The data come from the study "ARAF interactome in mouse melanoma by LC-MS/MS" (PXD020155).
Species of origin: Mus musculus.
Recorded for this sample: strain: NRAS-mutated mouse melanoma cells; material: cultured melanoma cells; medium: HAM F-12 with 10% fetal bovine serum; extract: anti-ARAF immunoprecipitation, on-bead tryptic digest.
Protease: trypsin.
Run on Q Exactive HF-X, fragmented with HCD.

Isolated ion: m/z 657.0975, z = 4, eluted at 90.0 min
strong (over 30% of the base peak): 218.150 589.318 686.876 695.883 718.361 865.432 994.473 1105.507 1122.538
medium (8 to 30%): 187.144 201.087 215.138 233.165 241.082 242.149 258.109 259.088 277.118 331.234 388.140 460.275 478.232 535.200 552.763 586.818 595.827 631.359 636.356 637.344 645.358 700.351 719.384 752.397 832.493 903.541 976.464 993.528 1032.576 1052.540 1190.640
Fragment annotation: y(2) +AK (218.150), y(3) +I (331.234), y(4) +E (460.275), y(5) +E (589.318), y(6) +E (718.361), y(7) +F (865.432), y(8) +E (994.473), y(9) +Q (1122.538), b(4) (478.232), b(7) +KLI (832.493), b(9) +AE (1032.576), b(11) +GT (1190.640), b(11)(2+) (595.827), b(12)(2+) +V (645.358), b(13)(2+) +T (695.883), y(6)-18 (700.351), y(8)-18 (976.464), y(9)-17 (1105.507), y(9)-18(2+) (552.763), b(11)-18(2+) (586.818), b(12)-18(2+) (636.356), b(13)-18(2+) (686.876), int. TL-28 (187.144), int. AE (201.087), int. TL (215.138), int. LQ (242.149), int. QE (258.109), int. EF (277.118), int. EFEE (535.200)
Best match: KYADKLIAEGTVTLQEFEEEIAK
Reliability: 0.99
Elemental formula: C118H189N27O40 | Matched intensity: 84% | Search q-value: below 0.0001 | Protein's organism: Mus musculus | Order not fixed by the main ion series: K1-D4, K5-I7, A8-E9, G10-T11, A22-K23